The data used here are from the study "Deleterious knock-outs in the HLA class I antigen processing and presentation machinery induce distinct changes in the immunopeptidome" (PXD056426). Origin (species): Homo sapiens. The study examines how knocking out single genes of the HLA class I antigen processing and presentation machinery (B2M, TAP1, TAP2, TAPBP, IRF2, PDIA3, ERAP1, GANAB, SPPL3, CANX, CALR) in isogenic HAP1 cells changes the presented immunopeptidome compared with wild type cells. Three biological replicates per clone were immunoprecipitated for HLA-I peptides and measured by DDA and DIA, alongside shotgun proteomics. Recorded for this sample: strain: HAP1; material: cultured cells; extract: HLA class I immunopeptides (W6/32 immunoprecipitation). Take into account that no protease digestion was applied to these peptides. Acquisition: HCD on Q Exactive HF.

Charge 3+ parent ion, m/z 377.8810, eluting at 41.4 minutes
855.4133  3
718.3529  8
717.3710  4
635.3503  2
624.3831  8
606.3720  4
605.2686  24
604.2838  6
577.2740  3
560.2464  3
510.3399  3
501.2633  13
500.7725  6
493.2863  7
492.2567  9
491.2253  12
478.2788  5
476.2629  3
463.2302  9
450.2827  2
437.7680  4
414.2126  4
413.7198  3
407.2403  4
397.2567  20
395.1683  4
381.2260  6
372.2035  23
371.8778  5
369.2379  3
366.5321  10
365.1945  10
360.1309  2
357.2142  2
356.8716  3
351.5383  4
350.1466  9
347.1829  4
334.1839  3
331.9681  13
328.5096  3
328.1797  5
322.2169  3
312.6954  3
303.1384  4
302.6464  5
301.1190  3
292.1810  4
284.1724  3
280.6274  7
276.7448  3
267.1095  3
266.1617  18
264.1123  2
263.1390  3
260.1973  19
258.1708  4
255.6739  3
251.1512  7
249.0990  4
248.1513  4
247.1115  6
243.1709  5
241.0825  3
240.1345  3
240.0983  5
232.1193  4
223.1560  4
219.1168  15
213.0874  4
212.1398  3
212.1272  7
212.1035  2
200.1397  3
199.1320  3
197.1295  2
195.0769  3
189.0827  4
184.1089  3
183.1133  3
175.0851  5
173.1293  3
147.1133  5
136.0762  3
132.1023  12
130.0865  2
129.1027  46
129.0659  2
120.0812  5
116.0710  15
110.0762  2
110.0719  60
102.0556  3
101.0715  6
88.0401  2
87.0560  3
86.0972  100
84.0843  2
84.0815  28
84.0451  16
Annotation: 86.10 = imm. L/I; 110.07 = imm. H; 84.08 = imm. K-NH3; 605.27 = b5-NH3+; 372.20 = precursor-NH3+++; 397.26 = y3+; 260.20 = y2+; 266.16 = int HK; 84.05 = imm. E-H2O; 132.10 = y1+; 491.23 = b4-NH3+; 365.19 = int HIN; 492.26 = b8-NH3++; 718.35 = b6-NH3+; 624.38 = y5+; 251.15 = int HI; 493.29 = y8-H2O++; 101.07 = a1+; 500.77 = b8++; 604.28 = b5-H2O+; 478.28 = int HINI; 240.10 = b2-H2O+; 302.65 = b5-H2O++; 371.88 = precursor-H2O+++; 243.17 = y2-NH3+; 292.18 = y7+++; 437.77 = y7++; 223.16 = int HI-CO; 249.10 = int EH-H2O; 717.37 = b6-H2O+; 189.08 = b3-H2O++; 303.14 = b5-NH3++; 395.17 = b3+; 102.06 = imm. E; 255.67 = y4++; 855.41 = b7-NH3+; 199.13 = y3++; 241.08 = b2-NH3+; 267.11 = int EH; 87.06 = imm. N; 510.34 = y4+; 369.24 = y6++; 312.70 = y5++
ID: QEHINIHKL
Certainty: 0.99
Mods: none
Matched intensity: 62%
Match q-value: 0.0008
From protein: Src substrate cortactin (CTTN, Q14247)
Precursor neutral mass: 1130.621 Da
Residues the ladder does not order: Q1-E2